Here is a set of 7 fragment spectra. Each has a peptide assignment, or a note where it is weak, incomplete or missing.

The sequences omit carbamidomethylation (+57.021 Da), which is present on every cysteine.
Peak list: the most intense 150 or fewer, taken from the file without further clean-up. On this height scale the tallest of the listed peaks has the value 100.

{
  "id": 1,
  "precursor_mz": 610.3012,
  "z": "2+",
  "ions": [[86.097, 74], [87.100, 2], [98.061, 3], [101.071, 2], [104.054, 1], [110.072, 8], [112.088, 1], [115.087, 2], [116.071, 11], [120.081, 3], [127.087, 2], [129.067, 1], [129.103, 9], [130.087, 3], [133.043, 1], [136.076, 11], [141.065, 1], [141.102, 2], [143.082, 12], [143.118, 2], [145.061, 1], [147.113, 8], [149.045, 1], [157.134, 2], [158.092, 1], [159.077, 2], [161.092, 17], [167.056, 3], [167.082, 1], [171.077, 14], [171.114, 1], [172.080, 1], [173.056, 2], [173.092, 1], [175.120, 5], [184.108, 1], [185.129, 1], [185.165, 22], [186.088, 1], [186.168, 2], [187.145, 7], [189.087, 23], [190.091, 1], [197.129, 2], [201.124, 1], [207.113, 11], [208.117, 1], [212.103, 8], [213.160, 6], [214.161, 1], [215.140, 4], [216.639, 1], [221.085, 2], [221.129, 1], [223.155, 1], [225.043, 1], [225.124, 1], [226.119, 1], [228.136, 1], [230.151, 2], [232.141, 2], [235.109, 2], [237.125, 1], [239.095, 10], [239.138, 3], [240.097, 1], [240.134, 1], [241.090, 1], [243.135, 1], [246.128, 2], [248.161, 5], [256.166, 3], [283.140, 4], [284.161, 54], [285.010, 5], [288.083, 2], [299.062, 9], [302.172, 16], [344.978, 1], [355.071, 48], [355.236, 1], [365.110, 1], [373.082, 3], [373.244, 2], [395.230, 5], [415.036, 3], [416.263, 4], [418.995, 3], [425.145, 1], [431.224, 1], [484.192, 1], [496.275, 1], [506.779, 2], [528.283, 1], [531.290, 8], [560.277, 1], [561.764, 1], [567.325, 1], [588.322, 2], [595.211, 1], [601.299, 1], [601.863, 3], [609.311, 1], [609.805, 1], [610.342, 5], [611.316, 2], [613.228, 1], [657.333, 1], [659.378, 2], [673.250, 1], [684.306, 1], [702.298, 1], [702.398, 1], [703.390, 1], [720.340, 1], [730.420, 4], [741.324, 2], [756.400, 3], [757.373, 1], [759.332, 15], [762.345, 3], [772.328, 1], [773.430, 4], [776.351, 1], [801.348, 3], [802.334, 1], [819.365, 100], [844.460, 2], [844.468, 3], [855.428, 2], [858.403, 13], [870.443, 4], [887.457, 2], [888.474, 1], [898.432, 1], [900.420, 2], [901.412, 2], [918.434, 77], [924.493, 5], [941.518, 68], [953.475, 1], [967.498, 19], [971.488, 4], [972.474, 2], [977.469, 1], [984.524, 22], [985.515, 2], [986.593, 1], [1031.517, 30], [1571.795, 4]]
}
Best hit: unidentified

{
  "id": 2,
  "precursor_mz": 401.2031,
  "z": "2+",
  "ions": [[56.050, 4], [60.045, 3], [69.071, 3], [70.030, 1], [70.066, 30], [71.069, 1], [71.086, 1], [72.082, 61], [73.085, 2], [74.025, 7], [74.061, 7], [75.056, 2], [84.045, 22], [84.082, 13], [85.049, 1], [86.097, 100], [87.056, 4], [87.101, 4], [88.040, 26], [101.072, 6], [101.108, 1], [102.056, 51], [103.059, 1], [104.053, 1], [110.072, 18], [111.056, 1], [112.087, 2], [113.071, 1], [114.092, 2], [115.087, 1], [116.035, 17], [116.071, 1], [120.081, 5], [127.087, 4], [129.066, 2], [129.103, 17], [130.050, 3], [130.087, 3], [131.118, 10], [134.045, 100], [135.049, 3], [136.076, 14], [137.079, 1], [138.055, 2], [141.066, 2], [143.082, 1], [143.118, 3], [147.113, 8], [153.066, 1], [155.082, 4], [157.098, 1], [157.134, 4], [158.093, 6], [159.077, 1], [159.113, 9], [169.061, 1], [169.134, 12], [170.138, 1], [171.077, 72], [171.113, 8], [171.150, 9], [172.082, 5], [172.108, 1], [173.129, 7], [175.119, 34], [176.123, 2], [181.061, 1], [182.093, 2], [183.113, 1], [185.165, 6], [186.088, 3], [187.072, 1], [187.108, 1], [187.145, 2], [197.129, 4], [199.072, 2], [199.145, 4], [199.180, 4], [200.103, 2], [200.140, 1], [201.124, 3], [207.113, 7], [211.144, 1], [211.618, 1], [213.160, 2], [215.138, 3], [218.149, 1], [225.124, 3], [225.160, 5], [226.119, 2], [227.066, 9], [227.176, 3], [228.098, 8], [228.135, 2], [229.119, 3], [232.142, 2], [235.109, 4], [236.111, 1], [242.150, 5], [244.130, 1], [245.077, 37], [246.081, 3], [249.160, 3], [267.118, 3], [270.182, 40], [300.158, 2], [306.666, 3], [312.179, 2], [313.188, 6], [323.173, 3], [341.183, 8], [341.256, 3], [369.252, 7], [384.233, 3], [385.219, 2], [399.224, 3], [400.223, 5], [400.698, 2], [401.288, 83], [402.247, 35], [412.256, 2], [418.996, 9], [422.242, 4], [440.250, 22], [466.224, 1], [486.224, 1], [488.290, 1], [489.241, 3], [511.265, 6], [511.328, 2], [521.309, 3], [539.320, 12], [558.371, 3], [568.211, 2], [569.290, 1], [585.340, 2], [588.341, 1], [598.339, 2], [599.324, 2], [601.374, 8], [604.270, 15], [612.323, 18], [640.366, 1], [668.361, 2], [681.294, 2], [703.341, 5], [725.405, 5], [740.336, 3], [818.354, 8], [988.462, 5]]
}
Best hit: unassigned

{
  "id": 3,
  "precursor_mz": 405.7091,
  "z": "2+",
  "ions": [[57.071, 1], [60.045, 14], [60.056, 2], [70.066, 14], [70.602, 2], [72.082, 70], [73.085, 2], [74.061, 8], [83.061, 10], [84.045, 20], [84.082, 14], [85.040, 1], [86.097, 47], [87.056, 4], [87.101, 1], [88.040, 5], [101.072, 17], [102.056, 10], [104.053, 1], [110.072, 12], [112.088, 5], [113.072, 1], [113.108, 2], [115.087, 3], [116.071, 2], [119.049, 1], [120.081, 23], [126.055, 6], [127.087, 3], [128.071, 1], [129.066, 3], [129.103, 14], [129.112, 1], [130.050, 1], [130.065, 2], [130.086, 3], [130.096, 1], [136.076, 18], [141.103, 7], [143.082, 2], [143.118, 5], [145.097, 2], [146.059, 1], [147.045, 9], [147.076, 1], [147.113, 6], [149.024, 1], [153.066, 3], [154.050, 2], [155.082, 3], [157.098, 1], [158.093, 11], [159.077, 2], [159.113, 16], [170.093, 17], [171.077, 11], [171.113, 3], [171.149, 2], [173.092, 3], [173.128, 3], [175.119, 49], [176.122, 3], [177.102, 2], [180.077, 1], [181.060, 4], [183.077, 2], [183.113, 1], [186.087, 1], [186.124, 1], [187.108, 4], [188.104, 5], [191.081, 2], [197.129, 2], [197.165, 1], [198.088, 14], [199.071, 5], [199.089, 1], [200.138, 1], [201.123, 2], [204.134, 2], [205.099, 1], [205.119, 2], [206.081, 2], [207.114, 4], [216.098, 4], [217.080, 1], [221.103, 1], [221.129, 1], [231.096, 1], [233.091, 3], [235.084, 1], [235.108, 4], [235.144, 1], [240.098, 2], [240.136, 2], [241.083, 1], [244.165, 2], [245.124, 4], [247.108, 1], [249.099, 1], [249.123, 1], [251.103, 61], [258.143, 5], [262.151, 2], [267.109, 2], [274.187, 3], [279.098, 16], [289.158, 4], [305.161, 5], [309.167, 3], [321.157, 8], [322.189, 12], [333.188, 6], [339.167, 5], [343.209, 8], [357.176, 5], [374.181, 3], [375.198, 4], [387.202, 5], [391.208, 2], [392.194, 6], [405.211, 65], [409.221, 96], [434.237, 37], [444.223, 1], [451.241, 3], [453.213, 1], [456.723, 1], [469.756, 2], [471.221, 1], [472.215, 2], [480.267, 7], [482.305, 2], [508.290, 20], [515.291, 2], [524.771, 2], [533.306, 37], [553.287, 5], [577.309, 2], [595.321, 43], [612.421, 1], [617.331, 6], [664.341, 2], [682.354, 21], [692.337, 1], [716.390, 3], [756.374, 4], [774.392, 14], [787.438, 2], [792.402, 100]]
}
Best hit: QSSVSFR (confidence 0.95)
Error: +0.6 ppm
Fragment ions: 60.045 imm(S), 72.082 imm(V), 73.085 imm(V) iso1, 84.045 imm(Q-NH3), 101.072 a1, 112.088 imm(R-NH3), 120.081 imm(F), 129.112 imm(R), 158.093 y1-NH3, 175.119 y1, 176.122 y1 iso1, 188.104 a2, 198.088 b2-H2O, 199.071 b2-NH3, 216.098 b2, 289.158 y5-H2O(2+), 305.161 y2-NH3, 322.189 y2, 391.208 y3-H2O, 392.194 y3-NH3, 409.221 y3, 471.221 b5-H2O, 508.290 y4, 577.309 y5-H2O, 595.321 y5, 664.341 y6-H2O, 682.354 y6

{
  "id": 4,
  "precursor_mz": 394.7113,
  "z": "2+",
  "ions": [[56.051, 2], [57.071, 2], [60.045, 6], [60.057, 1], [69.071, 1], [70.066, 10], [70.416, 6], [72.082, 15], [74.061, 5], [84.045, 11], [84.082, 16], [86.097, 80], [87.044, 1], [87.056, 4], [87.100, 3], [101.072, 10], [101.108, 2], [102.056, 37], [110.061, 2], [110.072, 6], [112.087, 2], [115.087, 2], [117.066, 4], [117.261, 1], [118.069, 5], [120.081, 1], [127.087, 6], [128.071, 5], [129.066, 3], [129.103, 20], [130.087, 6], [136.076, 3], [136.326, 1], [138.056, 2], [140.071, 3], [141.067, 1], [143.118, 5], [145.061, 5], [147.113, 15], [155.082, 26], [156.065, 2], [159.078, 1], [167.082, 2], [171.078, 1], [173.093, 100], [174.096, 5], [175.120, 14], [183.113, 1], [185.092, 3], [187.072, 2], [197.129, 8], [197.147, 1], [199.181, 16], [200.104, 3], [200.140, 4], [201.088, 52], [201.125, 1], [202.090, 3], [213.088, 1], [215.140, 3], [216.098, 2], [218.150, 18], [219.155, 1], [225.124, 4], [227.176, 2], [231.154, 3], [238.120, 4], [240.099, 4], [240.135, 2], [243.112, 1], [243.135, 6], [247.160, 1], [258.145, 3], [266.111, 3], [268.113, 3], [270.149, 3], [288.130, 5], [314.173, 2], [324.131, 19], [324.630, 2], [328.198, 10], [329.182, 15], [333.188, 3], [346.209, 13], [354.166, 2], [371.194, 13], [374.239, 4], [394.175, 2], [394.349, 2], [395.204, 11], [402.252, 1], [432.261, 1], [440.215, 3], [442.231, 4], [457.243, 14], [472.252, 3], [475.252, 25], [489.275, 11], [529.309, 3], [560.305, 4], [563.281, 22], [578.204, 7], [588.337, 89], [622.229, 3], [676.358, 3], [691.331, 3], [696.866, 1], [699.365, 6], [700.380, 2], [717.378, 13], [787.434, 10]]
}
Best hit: AELEQAK (confidence 0.95)
Error: +0.6 ppm
Fragment ions: 84.045 imm(E-H2O), 84.082 imm(K-NH3), 86.097 imm(L/I), 87.100 imm(L/I) iso1, 101.072 imm(Q), 101.108 imm(K), 102.056 imm(E), 129.103 y1-H2O, 130.087 y1-NH3, 147.113 y1, 173.093 a2, 174.096 a2 iso1, 200.104 internal QA, 200.140 y2-H2O, 201.088 b2, 201.125 y2-NH3, 202.090 b2 iso1, 215.140 internal EL-CO, 218.150 y2, 219.155 y2 iso1, 225.124 internal EL-H2O, 243.135 internal EL, 314.173 b3, 328.198 y3-H2O, 329.182 y3-NH3, 346.209 y3, 371.194 internal LEQ, 442.231 internal LEQA, 457.243 y4-H2O, 475.252 y4, 588.337 y5, 699.365 y6-H2O, 717.378 y6

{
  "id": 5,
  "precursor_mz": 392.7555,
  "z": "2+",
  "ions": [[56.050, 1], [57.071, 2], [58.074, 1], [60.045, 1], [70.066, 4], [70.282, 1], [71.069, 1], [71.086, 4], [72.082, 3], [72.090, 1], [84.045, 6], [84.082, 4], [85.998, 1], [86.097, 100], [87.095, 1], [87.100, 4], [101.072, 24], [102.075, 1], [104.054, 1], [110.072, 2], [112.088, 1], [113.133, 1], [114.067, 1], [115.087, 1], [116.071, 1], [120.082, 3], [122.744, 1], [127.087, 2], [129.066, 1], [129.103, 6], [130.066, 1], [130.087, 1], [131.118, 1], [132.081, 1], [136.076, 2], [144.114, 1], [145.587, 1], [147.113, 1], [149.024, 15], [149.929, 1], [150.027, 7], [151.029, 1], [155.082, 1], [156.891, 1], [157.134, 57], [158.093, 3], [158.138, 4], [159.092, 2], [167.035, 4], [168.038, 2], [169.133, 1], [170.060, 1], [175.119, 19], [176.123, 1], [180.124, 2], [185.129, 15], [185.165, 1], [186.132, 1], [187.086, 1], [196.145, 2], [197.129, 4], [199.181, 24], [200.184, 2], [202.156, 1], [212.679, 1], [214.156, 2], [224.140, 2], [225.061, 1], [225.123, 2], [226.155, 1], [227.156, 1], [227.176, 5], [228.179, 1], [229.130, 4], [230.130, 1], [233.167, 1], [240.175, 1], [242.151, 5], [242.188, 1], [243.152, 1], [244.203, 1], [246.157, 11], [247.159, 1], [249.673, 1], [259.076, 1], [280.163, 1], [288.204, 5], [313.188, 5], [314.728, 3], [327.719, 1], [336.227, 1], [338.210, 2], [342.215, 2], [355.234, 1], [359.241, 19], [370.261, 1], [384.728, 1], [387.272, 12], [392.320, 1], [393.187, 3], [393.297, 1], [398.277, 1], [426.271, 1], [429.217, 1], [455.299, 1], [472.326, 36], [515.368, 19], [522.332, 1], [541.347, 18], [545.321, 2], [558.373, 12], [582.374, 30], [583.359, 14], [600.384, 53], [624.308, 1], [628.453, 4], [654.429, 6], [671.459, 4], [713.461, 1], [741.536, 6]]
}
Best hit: ALQLLAR (confidence 0.80)
Fragment ions: 84.045 imm(Q-NH3), 86.097 imm(L/I), 87.100 imm(L/I) iso1, 101.072 imm(Q), 102.075 imm(Q) iso1, 112.088 imm(R-NH3), 157.134 a2, 158.093 y1-NH3, 158.138 a2 iso1, 175.119 y1, 176.123 y1 iso1, 185.129 b2, 186.132 b2 iso1, 199.181 internal LL-CO, 200.184 internal LL-CO iso1, 214.156 internal LQ-CO, 227.176 internal LL, 228.179 internal LL iso1, 229.130 y2-NH3, 242.151 internal LQ, 243.152 internal LQ iso1, 246.157 y2, 247.159 y2 iso1, 313.188 b3, 342.215 y3-NH3, 355.234 internal LQL, 359.241 y3, 398.277 a4, 426.271 b4, 455.299 y4-NH3, 472.326 y4, 522.332 b5-NH3, 583.359 y5-NH3, 600.384 y5

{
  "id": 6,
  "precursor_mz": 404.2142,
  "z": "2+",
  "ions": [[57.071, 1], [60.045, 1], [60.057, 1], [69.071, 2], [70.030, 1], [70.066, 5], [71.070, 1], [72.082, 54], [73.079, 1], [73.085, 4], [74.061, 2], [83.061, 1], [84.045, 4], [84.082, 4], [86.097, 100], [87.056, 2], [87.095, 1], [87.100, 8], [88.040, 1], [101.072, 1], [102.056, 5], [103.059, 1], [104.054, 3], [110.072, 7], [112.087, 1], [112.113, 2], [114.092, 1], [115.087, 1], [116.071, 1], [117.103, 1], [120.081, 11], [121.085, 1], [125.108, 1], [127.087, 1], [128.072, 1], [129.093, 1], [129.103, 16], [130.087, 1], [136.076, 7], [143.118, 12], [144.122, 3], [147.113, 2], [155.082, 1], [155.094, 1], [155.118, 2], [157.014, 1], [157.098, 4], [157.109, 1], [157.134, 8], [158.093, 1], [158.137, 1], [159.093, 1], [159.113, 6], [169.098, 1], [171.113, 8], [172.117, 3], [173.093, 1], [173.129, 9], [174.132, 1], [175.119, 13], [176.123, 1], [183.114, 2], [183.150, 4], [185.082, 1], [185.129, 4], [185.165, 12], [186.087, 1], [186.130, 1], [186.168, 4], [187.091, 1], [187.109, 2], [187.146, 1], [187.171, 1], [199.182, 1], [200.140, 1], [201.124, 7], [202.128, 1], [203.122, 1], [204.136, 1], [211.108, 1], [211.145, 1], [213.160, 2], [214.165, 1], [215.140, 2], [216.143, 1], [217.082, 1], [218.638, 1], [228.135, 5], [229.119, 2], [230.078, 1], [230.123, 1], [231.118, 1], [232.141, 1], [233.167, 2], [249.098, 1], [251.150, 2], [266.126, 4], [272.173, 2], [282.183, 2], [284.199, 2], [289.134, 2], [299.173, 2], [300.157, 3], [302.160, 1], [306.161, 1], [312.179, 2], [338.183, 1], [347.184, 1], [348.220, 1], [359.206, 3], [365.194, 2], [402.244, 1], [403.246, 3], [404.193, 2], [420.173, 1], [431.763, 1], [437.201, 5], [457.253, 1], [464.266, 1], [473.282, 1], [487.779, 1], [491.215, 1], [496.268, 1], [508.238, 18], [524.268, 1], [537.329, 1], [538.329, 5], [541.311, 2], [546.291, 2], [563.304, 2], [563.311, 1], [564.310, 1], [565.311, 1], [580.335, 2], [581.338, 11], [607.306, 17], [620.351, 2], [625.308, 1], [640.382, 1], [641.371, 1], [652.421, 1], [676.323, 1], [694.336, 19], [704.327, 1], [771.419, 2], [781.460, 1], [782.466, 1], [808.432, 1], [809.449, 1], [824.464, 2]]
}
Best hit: LSVAMMR (confidence 0.95)
Error: -0.5 ppm
Fragment ions: 60.045 imm(S), 72.082 imm(V), 73.085 imm(V) iso1, 86.097 imm(L/I), 87.100 imm(L/I) iso1, 104.054 imm(M), 112.087 imm(R-NH3), 143.118 internal VA-CO, 144.122 internal VA-CO iso1, 157.109 y1-H2O, 158.093 y1-NH3, 159.113 internal SV-CO, 169.098 internal SV-H2O, 171.113 internal VA, 173.129 a2, 174.132 a2 iso1, 175.119 y1, 176.123 y1 iso1, 183.114 b2-H2O, 187.109 internal SV, 201.124 b2, 202.128 b2 iso1, 282.183 b3-H2O, 289.134 y2-NH3, 306.161 y2, 420.173 y3-NH3, 437.201 y3, 491.215 y4-NH3, 508.238 y4, 607.306 y5, 676.323 y6-H2O, 694.336 y6

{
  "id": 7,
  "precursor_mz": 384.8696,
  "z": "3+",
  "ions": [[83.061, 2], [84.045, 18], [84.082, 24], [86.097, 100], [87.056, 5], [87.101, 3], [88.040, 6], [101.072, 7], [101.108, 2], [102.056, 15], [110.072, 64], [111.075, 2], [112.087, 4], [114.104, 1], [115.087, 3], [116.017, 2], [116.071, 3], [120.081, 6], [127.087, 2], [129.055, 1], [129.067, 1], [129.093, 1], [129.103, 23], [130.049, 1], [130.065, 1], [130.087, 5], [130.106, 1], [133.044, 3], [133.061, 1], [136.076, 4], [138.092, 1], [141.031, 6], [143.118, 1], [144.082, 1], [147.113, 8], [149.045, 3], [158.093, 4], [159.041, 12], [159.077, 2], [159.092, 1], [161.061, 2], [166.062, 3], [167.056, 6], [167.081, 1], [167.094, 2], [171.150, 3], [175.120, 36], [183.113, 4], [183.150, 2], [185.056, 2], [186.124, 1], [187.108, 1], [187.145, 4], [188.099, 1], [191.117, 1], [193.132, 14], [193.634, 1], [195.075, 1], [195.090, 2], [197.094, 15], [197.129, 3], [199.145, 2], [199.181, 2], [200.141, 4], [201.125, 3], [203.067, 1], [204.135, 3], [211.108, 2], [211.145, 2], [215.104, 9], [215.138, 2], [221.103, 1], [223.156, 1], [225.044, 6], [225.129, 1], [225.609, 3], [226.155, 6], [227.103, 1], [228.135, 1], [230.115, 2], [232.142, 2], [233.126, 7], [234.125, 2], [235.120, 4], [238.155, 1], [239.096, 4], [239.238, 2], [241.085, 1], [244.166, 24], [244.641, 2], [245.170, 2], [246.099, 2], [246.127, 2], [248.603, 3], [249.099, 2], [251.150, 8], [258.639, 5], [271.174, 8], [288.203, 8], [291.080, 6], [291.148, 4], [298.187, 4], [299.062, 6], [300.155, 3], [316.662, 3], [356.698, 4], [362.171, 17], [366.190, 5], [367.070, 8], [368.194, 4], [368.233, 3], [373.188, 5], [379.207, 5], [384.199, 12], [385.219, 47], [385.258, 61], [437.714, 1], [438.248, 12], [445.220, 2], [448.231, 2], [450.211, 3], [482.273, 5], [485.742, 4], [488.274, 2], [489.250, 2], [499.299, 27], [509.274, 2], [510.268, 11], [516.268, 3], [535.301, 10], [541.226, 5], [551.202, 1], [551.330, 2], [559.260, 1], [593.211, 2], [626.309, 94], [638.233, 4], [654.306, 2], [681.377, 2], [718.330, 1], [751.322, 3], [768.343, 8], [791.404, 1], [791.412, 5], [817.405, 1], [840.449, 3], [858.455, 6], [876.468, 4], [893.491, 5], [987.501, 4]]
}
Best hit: HKDCINPLR (confidence 0.35); else HKDCLNPLR (confidence 0.35)
The I/L forms fit the peaks equally well.
Fragment ions (first sequence): 84.082 imm(K-NH3), 86.097 imm(L/I), 87.056 imm(N), 87.101 imm(L/I) iso1, 88.040 imm(D), 101.108 imm(K), 110.072 imm(H), 111.075 imm(H) iso1, 112.087 imm(R-NH3), 133.044 imm(C(cam)), 158.093 y1-NH3, 175.120 y1, 193.132 y3(2+), 193.634 y3(2+) iso1, 271.174 y2-NH3, 288.203 y2, 298.187 y5-NH3(2+), 368.233 y3-NH3, 482.273 y4-NH3, 499.299 y4, 541.226 b4, 626.309 a5, 654.306 b5, 751.322 b6-NH3, 768.343 b6

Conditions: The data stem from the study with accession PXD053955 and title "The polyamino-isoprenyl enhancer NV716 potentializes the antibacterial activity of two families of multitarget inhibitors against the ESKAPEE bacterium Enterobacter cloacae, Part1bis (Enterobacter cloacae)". Source species: Enterobacter cloacae. Cells treated overnight with probe plus NV716 were bead-lysed, clicked to desthiobiotin-PEG3-azide and enriched on streptavidin. Proteins ran briefly into a NuPAGE gel and were trypsin digested. LC-MS/MS ran on a Q Exactive Plus with HCD, label-free quantification. The sample was digested using trypsin. Data acquired on Q Exactive Plus. The software merged each recognised isotope cluster into one peak at charge 1.